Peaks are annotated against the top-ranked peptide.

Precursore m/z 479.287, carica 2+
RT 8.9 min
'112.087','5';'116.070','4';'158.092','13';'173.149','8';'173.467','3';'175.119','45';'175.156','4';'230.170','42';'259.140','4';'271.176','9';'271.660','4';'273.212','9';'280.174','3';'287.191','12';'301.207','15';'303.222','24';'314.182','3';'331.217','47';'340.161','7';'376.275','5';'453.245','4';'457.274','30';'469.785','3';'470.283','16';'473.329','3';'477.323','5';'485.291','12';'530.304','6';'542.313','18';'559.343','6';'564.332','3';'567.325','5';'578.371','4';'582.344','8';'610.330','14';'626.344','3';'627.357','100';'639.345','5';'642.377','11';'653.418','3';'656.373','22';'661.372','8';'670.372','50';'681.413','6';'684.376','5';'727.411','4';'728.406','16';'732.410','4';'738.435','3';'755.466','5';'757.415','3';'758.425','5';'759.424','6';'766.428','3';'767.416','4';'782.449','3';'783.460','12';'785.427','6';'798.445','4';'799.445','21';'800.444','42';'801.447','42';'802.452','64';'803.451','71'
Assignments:
mz,ion
175.119,y(1) +R
530.304,y(5)
627.357,y(6) +P
314.182,y(6)^2+
331.217,b(1) +(tmt)-T
485.291,b(3) +PG
542.313,b(4) +G
670.372,b(5) +Q
783.460,b(6) +L
158.092,y(1)-17
271.176,y(2)-17
610.330,y(6)-17
766.428,b(6)-17
303.222,a(1)
642.377,a(5)
755.466,a(6)
470.283,parent-18^2+
340.161,int PGGQ
453.245,int PGGQL
112.087,immonium R-17
230.170,cleaved tag
Match: (tmt)-TPGGQLR
Estimated confidence: very strong
Alternative assignments: none found
Explained intensity: 48%
Backbone bonds with an ion: 6 of 6
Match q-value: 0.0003
Source protein: Ribosomal protein l34-like protein (CTHT_0071430, G0SFN0)
Protein's organism: Chaetomium thermophilum
Neutral mass: 956.559 Da
Order not fixed by the main ion series: none

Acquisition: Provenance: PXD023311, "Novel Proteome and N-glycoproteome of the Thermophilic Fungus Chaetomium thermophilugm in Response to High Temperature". The sample derives from Thermochaetoides thermophila. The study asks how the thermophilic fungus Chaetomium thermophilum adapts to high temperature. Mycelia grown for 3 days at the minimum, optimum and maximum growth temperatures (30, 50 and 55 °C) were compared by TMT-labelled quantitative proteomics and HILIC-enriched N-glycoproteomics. The sample: strain: CGMCC 3.17990; material: mycelium; medium: CCM medium; time: 3 days growth; temperature: 30, 50 and 55 °C mixed in one TMT set; fraction: 13. Enzyme used for proteolysis: trypsin. The peptide ions were fragmented by HCD; the mass spectrometer was Q Exactive Plus.